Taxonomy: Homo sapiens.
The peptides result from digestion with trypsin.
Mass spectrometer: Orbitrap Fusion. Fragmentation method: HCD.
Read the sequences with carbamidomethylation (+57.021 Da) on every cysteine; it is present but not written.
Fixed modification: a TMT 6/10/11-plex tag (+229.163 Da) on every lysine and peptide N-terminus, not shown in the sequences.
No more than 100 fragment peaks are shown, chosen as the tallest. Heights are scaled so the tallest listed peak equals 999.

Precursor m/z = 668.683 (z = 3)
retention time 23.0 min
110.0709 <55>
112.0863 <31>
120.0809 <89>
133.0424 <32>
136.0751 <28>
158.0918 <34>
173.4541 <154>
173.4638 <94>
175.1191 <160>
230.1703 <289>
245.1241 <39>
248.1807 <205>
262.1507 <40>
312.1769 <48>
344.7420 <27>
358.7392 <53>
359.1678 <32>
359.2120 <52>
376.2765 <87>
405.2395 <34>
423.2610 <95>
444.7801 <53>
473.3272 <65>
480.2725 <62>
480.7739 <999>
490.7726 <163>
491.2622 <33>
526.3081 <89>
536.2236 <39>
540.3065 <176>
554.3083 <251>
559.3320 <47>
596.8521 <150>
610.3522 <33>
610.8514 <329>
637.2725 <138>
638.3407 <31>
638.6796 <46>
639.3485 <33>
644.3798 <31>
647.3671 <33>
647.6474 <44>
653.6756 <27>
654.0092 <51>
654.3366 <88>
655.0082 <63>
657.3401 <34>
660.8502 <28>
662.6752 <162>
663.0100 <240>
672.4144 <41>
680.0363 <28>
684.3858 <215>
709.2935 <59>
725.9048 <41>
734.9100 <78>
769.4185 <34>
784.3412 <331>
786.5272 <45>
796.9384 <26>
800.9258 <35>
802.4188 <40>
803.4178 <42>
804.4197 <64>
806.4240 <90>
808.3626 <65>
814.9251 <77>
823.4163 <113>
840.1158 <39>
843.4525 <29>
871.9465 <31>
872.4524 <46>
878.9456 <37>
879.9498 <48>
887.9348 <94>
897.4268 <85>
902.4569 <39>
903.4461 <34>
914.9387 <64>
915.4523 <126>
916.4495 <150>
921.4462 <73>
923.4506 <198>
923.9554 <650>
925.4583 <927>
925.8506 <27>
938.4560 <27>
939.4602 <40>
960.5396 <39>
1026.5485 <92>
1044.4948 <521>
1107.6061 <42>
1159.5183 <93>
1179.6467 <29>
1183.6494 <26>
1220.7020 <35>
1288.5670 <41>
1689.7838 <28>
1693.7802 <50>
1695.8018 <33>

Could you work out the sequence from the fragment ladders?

Given a precursor m/z of 668.683 and a charge of 3+, the neutral mass equals 2003.027 Da.

The y ladder begins at 19.018 (water plus a proton) and is read from the C-terminus:
y1 175.1191: +156.1013 = R
y2 262.1507: +87.0316 = S
y4 536.2236: +274.0729 = possibly C(+57.02) + N
y5 637.2725: +101.0489 = T
y6 784.3412: +147.0687 = F
y7 897.4268: +113.0856 = L/I
y8 1044.4948: +147.0680 = F
y9 1159.5183: +115.0235 = D
y10 1288.5670: +129.0487 = E
Step from the final y ion to the whole peptide (MH+): 715.47 = possibly E + K(+229.16), after taking off the terminal +229.16

b series, N-terminal end first, starting from the mass of a proton (1.007):
b1 359.2120: +358.2047 = E with the terminal +229.16
b? 960.5396: +601.3276 = unidentified residues
b? 1107.6061: +147.0665 = F
b? 1220.7020: +113.0959 = L/I

b 359.2120 plus y 1288.5670 differs from the neutral mass plus two protons by 357.26 = K(+229.16)

Partial sequence: EKEDFLFT[274.0729 Da]SR. Read L as L or I.

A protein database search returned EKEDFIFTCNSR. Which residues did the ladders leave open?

The gap of 274.0729 is C[Carbamidomethyl]N, calculated 274.074.
The peptide's calculated mass is 2003.019 Da.

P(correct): 0.99
Ion assignments:
- 112.09: immonium R-17
- 120.08: immonium F
- 133.04: immonium C(cam)
- 158.09: y1-17
- 175.12: y1
- 230.17: tag ion
- 245.12: y2-17
- 262.15: y2
- 358.74: b2(2+)
- 359.17: y3-17
- 359.21: b1
- 423.26: b3(2+)
- 480.77: b4(2+)
- 536.22: y4
- 554.31: b5(2+)
- 610.85: b6(2+)
- 637.27: y5
- 662.68: p-18(3+)
- 663.01: p-17(3+)
- 684.39: b7(2+)
- 725.90: b8-18(2+)
- 734.91: b8(2+)
- 784.34: y6
- 814.93: b9(2+)
- 823.42: y11(2+)
- 871.95: b10(2+)
- 872.45: b10(2+) M+1
- 897.43: y7
- 915.45: b11(2+)
- 960.54: b4
- 1044.49: y8
- 1107.61: b5
- 1159.52: y9
- 1220.70: b6
- 1288.57: y10